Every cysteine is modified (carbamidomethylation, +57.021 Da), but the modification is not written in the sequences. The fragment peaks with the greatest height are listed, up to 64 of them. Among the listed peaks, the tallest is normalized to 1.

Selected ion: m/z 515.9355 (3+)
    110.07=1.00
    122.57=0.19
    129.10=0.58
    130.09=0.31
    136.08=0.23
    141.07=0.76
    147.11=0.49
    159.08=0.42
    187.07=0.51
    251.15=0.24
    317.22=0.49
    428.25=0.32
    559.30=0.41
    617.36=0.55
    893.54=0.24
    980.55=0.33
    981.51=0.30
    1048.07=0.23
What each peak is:
110.07,imm(H)
129.10,y1-H2O
130.09,y1-NH3
136.08,imm(Y)
147.11,y1
159.08,a2
187.07,b2
251.15,int(LH)
317.22,y3
428.25,y4-NH3
559.30,y10++
617.36,y6
980.55,y9
Best match: ADELHSYLTAQGLK (highly likely, 90%)
Chemical formula: C68H108N18O23
Share of listed intensity explained: 77%
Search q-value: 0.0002
Species: Streptococcus pneumoniae
Measured neutral mass: 1544.785 Da

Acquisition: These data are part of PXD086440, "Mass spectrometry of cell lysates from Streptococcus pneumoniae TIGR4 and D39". The study covers Streptococcus pneumoniae TIGR4 and Streptococcus pneumoniae D39. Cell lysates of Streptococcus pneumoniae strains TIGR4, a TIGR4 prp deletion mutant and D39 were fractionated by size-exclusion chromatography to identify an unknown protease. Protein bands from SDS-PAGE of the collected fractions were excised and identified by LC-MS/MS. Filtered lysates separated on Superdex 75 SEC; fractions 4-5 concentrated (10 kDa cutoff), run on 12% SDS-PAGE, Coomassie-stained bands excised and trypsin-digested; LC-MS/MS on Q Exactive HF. The sample: strain: TIGR4; genotype: wild type; material: cell lysate; extract: size-exclusion fractions 4-5, >10 kDa, SDS-PAGE band. The digesting enzyme was trypsin. Note that the instrument was Q Exactive HF.